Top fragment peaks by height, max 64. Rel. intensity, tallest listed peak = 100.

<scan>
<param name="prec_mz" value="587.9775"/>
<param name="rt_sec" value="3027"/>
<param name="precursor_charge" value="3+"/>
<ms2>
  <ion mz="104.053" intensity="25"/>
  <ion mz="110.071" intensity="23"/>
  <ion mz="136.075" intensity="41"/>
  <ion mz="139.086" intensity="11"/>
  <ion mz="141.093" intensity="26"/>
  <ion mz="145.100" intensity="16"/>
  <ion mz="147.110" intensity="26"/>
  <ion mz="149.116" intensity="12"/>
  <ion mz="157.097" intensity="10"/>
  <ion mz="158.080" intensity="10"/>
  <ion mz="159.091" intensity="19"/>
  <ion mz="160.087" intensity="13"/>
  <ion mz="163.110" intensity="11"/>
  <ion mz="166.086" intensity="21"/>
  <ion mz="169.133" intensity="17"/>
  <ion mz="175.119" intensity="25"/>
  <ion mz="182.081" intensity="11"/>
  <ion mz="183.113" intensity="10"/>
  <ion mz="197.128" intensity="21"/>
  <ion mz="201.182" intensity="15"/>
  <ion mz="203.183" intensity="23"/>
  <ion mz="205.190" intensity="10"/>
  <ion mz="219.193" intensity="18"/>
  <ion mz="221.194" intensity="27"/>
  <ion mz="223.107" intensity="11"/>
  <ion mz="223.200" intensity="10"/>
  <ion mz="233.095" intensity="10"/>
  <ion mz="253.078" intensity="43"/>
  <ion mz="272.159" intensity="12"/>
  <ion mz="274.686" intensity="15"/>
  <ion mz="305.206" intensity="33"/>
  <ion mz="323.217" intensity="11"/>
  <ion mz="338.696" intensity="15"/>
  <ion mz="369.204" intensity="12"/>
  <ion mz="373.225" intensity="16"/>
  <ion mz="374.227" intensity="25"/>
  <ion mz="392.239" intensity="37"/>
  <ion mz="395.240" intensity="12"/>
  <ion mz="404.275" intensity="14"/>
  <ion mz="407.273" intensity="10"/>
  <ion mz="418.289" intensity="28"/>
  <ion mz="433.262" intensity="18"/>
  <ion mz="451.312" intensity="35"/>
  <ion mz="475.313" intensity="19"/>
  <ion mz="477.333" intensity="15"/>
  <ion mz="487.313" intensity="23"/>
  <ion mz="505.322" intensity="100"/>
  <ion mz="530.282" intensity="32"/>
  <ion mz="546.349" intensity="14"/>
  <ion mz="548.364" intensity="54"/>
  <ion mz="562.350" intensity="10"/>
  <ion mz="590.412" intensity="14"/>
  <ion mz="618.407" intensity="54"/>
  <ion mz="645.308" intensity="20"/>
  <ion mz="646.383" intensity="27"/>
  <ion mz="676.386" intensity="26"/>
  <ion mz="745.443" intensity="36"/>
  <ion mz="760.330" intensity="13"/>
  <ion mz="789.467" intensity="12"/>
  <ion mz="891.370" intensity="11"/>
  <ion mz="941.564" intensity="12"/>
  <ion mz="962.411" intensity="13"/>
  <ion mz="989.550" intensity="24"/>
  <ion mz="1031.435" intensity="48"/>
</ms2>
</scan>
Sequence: [+304.2054]-SLIIS[-18.0106]AMDDFHAR [0.90]
Modifications: an iTRAQ 8-plex tag on the N-terminus and dehydration on S5; Chemical formula: C71[13C]7H124N21[15N]O22S; Bond coverage: 10 of 12; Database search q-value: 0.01; Residues whose order the peaks leave open: F10-A12
Identified fragments:
  175.119 y1
  530.282 y4
  645.308 y5
  760.330 y6
  891.370 y7
  962.411 y8
  1031.435 y9
  392.239 b1
  505.322 b2
  618.407 b3
  487.313 b2-H2O
  477.333 a2
  590.412 a3
  104.053 immonium M
  110.071 immonium H

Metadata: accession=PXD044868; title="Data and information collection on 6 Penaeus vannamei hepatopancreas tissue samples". Origin (species): Penaeus vannamei. Sample conditions: material: hepatopancreas; treatment: white spot syndrome virus infection; time: 12 h post infection. For digestion, trypsin was used. The measurements were made on Q Exactive HF.